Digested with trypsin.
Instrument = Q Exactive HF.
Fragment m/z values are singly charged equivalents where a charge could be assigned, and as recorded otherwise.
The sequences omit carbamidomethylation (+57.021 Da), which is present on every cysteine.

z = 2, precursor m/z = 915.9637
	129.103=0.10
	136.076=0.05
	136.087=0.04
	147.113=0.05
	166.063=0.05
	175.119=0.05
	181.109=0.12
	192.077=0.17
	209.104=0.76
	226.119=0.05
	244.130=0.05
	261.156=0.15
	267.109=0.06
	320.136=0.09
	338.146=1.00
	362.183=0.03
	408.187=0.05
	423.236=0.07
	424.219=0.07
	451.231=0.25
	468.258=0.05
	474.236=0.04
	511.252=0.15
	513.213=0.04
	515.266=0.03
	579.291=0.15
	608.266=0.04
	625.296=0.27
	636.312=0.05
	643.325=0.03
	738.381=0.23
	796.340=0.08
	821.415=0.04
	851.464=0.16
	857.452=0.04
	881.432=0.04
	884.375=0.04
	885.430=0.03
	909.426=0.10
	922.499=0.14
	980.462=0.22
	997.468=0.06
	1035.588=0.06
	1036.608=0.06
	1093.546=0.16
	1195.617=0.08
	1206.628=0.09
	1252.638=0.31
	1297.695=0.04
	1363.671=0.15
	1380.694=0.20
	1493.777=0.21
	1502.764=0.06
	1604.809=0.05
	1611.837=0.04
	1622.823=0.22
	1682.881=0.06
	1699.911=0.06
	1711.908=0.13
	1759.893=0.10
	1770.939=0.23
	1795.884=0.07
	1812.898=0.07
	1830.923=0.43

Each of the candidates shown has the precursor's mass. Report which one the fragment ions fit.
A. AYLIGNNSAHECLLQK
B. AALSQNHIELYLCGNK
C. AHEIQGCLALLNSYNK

Candidate C. Per candidate, the matched b and y ions number 2 for A, 3 for B and 25 for C.

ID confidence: 99%
Annotation:
y1-H2O	129.103
Imm-Y	136.076
y1	147.113
a2	181.109
b2	209.104
y2-NH3	244.130
y2	261.156
int(HE)	267.109
b3-H2O	320.136
b3	338.146
a4	423.236
y3	424.219
b4	451.231
y4	511.252
b5	579.291
y5-NH3	608.266
y5	625.296
b6	636.312
y6	738.381
b7	796.340
y7	851.464
a8	881.432
b8	909.426
y8	922.499
b9	980.462
y9	1035.588
b10	1093.546
y10	1195.617
b11	1206.628
y11	1252.638
y12-NH3	1363.671
y12	1380.694
y13	1493.777
y14-H2O	1604.809
y14	1622.823
y15	1759.893
precursor	1830.923